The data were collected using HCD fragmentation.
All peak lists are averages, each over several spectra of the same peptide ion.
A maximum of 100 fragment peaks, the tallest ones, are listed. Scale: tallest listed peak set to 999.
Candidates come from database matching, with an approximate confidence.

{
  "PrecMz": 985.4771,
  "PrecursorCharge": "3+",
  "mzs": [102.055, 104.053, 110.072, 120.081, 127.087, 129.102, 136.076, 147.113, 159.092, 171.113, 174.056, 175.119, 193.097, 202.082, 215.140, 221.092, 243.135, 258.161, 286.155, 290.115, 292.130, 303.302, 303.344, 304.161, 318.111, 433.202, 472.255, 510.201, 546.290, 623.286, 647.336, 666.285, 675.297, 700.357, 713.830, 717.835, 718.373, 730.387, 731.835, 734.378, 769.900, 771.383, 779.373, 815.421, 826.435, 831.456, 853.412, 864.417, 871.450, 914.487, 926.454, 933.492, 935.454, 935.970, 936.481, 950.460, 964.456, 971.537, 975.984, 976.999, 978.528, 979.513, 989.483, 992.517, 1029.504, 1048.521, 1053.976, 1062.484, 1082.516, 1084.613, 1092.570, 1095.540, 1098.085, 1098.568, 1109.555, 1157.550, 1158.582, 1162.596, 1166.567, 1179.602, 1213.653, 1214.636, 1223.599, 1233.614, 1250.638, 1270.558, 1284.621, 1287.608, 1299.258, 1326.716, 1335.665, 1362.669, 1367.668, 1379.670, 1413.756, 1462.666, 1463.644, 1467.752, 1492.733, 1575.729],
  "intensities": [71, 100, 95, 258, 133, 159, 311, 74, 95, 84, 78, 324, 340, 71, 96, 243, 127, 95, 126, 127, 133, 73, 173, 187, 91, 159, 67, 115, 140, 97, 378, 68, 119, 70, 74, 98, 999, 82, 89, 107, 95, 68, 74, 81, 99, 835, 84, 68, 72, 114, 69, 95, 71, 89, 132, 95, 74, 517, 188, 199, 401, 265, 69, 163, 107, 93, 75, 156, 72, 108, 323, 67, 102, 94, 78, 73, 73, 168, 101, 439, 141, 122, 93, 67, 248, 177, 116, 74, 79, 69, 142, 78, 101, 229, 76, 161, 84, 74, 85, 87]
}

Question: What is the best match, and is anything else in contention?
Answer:
- GYAW(+31.99)LDTGTHQSLIEASNFIATIEER 0.99

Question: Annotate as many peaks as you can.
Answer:
102.055	immonium E
110.072	immonium H
120.081	immonium F
136.076	immonium Y
159.092	immonium W
175.119	y1
193.097	a2
202.082	SN internal
215.140	TI internal
221.092	b2
243.135	IE internal
286.155	y2-H2O
290.115	AW(+31.99) internal
292.130	b3
304.161	y2
433.202	y3
510.201	b4
546.290	y4
623.286	b5
647.336	y5
666.285	b12-H2O²⁺
675.297	b12²⁺
700.357	y6-H2O
718.373	y6
731.835	b13²⁺
779.373	b14-H2O²⁺
831.456	y7
978.528	y8
979.513	y17²⁺
1053.976	b19-NH3²⁺
1062.484	b19²⁺
1092.570	y9
1166.567	y21²⁺
1179.602	y10
1233.614	y11-NH3
1250.638	y11
1362.669	y12-NH3
1367.668	y24²⁺
1379.670	y12
1462.666	b13
1575.729	b14

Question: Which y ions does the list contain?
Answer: y1, y2, y3, y4, y5, y6, y7, y8, y9, y10, y11, y12, y17, y21 and y24.

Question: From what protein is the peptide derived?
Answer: Glucose-1-phosphate thymidylyltransferase 1 (rfbA, P37744), residues 221 to 246.

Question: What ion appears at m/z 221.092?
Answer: m/z 221.092: b2, the first 2 residues (GY), charge 1+.